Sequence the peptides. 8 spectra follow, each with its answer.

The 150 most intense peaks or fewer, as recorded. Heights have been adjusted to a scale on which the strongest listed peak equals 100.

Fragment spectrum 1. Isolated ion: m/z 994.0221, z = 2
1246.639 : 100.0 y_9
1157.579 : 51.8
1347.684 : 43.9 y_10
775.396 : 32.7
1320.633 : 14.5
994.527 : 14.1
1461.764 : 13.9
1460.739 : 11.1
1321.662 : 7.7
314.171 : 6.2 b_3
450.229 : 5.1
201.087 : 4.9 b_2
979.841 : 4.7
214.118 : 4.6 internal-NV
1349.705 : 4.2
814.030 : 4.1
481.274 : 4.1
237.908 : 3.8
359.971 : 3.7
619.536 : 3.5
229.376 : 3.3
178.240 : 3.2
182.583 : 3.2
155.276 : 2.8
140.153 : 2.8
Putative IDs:
* EAINVITPWIQQYQQR	0.90
Measured neutral mass: 1986.030 Da

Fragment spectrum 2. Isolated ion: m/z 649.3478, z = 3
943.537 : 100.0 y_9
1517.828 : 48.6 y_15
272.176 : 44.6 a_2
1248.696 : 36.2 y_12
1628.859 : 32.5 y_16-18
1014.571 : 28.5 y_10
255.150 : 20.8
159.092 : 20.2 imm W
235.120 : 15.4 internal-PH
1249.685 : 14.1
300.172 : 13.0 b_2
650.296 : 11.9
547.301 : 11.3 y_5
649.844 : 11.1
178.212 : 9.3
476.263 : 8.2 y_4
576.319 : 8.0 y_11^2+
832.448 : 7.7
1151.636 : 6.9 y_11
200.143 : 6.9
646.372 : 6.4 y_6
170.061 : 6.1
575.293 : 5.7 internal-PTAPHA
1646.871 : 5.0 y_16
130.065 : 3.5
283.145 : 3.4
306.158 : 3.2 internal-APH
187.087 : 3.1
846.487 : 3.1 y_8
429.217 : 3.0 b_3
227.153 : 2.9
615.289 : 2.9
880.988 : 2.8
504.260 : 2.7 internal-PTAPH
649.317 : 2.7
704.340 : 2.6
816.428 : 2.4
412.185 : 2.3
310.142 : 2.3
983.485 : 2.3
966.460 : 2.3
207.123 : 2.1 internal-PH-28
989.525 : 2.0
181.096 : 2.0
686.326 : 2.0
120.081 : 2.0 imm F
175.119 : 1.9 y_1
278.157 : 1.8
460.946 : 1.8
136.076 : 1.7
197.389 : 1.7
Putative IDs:
* WLEPTAPHAPSLVAPFGR	0.99
Measured neutral mass: 1945.022 Da

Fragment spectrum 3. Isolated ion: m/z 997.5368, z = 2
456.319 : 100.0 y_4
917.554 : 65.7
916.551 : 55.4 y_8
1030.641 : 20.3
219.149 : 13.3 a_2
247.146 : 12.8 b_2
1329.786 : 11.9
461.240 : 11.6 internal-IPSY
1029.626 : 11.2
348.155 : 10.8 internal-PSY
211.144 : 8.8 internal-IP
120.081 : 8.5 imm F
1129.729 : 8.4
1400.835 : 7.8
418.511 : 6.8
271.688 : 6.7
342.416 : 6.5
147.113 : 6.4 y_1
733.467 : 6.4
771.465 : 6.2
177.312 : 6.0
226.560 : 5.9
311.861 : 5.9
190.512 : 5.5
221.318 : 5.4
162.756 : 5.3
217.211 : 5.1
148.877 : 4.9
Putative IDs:
* FVTSC[Carbamidomethyl]AEAVIPSYLPIVK	0.90
Measured neutral mass: 1993.059 Da

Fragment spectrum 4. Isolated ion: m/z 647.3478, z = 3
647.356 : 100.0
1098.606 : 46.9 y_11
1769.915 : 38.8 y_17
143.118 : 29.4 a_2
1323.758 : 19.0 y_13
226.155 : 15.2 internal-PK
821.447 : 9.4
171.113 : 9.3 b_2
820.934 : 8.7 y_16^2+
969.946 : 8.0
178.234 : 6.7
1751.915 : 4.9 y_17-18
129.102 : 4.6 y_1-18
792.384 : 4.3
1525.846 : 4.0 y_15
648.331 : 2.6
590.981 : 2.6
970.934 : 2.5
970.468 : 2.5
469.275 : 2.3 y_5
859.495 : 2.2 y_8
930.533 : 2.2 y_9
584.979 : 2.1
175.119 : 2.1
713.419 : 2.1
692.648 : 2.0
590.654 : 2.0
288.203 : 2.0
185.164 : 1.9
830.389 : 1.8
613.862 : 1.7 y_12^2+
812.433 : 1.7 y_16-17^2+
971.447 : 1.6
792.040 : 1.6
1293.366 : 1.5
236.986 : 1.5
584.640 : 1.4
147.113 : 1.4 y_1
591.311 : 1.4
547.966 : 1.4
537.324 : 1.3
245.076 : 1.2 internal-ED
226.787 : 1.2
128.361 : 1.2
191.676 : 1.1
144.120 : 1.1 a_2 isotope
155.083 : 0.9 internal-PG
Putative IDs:
* GIEDTTPKPAAAYRPPGAK	0.99
Measured neutral mass: 1939.022 Da

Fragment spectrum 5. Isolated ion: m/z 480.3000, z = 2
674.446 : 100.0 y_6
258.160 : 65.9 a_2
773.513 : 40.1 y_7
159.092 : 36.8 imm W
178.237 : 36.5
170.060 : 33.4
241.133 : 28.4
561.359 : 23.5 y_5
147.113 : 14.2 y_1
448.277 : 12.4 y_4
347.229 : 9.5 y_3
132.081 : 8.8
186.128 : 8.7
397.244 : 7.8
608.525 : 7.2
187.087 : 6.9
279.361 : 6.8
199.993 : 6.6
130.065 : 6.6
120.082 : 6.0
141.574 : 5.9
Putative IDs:
* WVLLTSLK	0.99
Measured neutral mass: 958.585 Da

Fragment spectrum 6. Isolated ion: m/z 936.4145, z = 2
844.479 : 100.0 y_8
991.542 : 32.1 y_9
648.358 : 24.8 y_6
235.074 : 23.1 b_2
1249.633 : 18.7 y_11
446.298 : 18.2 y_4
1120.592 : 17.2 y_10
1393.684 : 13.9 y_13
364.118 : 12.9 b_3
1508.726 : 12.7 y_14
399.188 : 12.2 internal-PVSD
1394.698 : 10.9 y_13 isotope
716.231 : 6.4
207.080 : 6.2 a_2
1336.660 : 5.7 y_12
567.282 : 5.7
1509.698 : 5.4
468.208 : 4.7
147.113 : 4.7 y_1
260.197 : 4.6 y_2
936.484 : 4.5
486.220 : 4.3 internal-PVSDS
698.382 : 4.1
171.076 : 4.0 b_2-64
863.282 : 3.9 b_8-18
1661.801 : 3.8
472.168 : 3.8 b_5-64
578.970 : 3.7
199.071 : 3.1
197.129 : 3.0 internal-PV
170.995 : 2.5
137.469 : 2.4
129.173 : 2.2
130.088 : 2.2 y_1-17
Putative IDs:
* M[Oxidation]SEDGSEEFPVSDSVIK	0.99
Measured neutral mass: 1870.814 Da

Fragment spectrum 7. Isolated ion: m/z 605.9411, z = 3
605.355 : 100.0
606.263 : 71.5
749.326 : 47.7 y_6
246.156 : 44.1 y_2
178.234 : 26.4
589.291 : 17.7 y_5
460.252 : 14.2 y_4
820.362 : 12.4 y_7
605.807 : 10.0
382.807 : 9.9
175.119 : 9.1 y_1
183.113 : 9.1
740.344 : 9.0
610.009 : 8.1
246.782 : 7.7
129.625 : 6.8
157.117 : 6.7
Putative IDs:
* LNPHNYQEAC[Carbamidomethyl]EVDAR	0.90
Measured neutral mass: 1814.801 Da

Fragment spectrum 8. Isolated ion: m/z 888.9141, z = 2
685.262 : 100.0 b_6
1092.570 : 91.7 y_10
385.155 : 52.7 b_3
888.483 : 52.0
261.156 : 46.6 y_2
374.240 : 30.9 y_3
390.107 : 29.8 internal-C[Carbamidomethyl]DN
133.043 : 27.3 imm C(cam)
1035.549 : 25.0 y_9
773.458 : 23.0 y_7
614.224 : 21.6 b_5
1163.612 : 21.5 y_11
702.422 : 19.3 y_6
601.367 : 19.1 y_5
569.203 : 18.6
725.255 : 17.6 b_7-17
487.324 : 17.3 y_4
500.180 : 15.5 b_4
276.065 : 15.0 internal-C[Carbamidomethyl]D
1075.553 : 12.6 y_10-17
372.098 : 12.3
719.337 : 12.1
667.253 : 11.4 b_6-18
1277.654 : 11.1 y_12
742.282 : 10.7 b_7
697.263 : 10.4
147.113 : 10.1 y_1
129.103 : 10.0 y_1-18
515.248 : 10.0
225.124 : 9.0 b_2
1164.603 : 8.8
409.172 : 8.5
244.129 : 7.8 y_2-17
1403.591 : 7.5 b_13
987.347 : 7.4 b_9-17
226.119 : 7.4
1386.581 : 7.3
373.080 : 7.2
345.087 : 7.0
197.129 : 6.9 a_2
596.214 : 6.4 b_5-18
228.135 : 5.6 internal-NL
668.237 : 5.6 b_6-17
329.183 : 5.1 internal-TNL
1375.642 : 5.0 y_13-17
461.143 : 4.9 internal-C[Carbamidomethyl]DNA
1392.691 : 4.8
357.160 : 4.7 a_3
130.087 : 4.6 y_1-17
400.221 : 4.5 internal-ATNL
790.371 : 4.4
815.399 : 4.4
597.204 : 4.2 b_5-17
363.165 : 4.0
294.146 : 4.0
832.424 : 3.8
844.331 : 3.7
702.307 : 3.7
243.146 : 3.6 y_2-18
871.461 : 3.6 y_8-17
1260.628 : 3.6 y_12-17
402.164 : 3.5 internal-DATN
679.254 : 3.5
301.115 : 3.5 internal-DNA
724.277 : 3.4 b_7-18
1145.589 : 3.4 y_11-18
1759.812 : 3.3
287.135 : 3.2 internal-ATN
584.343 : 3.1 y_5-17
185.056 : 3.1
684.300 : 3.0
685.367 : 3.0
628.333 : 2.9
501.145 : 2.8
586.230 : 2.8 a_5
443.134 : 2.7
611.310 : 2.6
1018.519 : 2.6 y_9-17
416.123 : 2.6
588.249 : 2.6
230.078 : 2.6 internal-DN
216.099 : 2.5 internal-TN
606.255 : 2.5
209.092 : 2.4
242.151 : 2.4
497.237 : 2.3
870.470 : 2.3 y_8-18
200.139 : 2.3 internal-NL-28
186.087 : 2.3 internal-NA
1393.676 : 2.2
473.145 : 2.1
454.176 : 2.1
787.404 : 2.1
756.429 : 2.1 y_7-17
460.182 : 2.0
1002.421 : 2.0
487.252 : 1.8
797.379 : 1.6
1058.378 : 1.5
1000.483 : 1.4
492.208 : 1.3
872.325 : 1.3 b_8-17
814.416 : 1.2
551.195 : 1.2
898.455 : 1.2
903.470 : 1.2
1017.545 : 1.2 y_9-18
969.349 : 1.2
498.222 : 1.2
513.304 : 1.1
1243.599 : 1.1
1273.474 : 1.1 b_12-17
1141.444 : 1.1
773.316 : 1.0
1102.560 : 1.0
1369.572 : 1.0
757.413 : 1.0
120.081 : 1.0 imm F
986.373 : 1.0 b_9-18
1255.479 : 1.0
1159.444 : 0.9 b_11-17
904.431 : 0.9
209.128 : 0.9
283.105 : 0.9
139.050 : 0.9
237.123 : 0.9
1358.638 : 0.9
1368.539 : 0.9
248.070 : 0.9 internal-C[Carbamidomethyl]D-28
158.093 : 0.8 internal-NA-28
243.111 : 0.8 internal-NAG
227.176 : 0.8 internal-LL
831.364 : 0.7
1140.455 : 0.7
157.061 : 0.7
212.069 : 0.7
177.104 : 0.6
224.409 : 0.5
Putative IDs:
* [Gln->pyro-Glu]-QLC[Carbamidomethyl]DNAGFDATNLLNK	0.99
Measured neutral mass: 1775.814 Da

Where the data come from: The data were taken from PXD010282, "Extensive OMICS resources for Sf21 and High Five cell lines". The study's record names Spodoptera frugiperda and Trichoplusia ni. Proteolysis was carried out with trypsin. Fragment peaks have been charge-reduced to 1+ wherever their charge could be determined.